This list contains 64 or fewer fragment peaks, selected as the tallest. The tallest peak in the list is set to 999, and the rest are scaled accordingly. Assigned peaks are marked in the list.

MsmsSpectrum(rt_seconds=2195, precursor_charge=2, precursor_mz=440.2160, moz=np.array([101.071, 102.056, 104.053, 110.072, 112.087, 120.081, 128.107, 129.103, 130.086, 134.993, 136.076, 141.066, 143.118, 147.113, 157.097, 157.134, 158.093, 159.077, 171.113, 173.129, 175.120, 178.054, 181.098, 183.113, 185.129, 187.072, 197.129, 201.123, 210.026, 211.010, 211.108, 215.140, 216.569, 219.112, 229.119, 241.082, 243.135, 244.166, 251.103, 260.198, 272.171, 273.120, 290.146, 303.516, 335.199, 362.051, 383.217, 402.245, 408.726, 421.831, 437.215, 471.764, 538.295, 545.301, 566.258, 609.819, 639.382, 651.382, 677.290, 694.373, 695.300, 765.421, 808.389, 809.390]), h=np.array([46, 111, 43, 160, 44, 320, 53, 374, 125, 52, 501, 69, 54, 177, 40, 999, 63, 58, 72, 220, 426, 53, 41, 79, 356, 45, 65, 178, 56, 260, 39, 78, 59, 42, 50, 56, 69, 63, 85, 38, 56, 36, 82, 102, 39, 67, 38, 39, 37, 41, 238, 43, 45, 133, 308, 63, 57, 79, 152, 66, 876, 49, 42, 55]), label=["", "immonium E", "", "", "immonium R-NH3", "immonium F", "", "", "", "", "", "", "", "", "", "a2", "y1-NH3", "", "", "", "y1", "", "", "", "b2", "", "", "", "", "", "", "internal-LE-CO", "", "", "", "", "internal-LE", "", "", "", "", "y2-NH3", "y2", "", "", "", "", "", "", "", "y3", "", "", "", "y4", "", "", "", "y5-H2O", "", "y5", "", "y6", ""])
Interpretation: ALEEFDR (confidence 99%)
PTMs: none
Theoretical neutral mass: 878.4134 Da
Share of listed intensity explained: 50%
Bond coverage: 6 of 6
Source protein: Phosphopentomutase (deoB, A0A3D9KUY9)
Protein positions: 615-621
Observed mass: 878.417 Da
Residues whose order the peaks leave open: none

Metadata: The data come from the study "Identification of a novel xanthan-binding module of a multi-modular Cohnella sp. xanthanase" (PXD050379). organism=Cohnella sp. Culture supernatants in LDS buffer, short NuPAGE run, in-gel trypsin digestion; nanoLC C18 110 min gradient on Q Exactive HF-X, positive DDA HCD; MaxQuant LFQ. Conditions of this sample: strain: 56 VKM B-36720; genome: JAZDQE000000000; material: culture supernatant (secretome); extract: in-gel tryptic digest. Proteins were proteolysed with trypsin. MS/MS fragmentation: HCD.